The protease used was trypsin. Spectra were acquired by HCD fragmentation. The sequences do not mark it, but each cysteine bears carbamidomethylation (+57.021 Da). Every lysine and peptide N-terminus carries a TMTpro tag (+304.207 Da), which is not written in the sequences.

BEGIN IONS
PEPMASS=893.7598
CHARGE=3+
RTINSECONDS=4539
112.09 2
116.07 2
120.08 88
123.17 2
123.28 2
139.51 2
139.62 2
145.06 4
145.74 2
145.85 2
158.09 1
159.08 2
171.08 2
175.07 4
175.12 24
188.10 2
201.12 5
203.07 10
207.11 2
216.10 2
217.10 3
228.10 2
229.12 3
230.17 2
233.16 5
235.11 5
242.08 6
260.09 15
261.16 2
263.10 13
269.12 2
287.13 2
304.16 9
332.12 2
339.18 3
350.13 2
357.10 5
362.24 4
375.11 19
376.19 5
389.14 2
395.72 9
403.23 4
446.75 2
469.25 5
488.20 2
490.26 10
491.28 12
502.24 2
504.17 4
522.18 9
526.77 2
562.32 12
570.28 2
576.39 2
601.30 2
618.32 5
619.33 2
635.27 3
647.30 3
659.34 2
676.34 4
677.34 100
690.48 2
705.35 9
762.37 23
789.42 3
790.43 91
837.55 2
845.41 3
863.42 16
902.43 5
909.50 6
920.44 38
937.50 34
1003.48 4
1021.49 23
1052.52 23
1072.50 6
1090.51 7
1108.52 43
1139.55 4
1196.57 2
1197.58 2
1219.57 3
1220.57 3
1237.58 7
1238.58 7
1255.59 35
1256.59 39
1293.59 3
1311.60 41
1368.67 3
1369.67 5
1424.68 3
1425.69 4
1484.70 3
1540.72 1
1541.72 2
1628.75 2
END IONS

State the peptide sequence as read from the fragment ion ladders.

The precursor appears at m/z 893.7598 with charge 3+; its neutral mass is 2678.258 Da.

Beginning at water plus a proton (19.018), read the y ions from the C-terminus:
y1 175.12: +156.10 = R
y2 304.16: +129.04 = E
y3 403.23: +99.07 = V
y4 490.26: +87.03 = S
y5 618.32: +128.06 = Q
y6 705.35: +87.03 = S
y7 762.37: +57.02 = G
y8 863.42: +101.05 = T
y9 920.44: +57.02 = G
y10 1021.49: +101.05 = T
y11 1108.52: +87.03 = S
y12 1255.59: +147.07 = F
y13 1368.67: +113.08 = L/I
y15 1540.72: +172.05 = a gap consistent with D + G
End of the y ladder to MH+: 1138.54 = a gap, not read here

Series: b; read from: N-terminus; start: a proton (1.007):
b1 362.24: +361.23 = G with the terminal +304.21
b2 491.28: +129.04 = E
b3 562.32: +71.04 = A
b4 677.34: +115.02 = D
b5 790.43: +113.09 = L/I
b6 937.50: +147.07 = F
b7 1052.52: +115.02 = D
b8 1139.55: +87.03 = S
b9 1196.57: +57.02 = G
b10 1311.60: +115.03 = D
b11 1424.68: +113.08 = L/I

The match is GEADLFDSGDIFSTGTGSQSVER (calculated mass 2678.263 Da). The steps do not tell L from I, so the letters chosen there are not shown by the ladders.

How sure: 99%
Peak assignments:
- imm R-17, 112.09
- imm F, 120.08
- int(SG), 145.06
- y1-17, 158.09
- int(TG), 159.08
- int(DS-28), 175.07
- y1, 175.12
- int(SQ-28), 188.10
- int(DL-28), 201.12
- int(DS), 203.07
- int(FS-28), 207.11
- int(SQ), 216.10
- int(FS-18), 217.10
- int(DL), 229.12
- int(LF-28), 233.16
- int(FS), 235.11
- int(DSG-18), 242.08
- int(DSG), 260.09
- int(LF), 261.16
- int(FD), 263.10
- y2-17, 287.13
- y2, 304.16
- int(FDS-18), 332.12
- int(FDS), 350.13
- b1, 362.24
- int(DSGD), 375.11
- int(DLF), 376.19
- y3, 403.23
- y4, 490.26
- b2, 491.28
- y10-18(2+), 502.24
- b3, 562.32
- y5-17, 601.30
- y5, 618.32
- b4-18, 659.34
- b4, 677.34
- y6, 705.35
- y7, 762.37
- b5, 790.43
- y8-18, 845.41
- y8, 863.42
- y9-18, 902.43
- a6, 909.50
- y9, 920.44
- b6, 937.50
- y10-18, 1003.48
- y10, 1021.49
- b7, 1052.52
- y11-18, 1090.51
- y11, 1108.52
- b8, 1139.55
- b9, 1196.57
- b9 13C, 1197.58
- y12-18, 1237.58
- y12-18 13C, 1238.58
- y12, 1255.59
- y12 13C, 1256.59
- b10-18, 1293.59
- b10, 1311.60
- y13, 1368.67
- y13 13C, 1369.67
- b11, 1424.68
- b11 13C, 1425.69
- y15, 1540.72
- y15 13C, 1541.72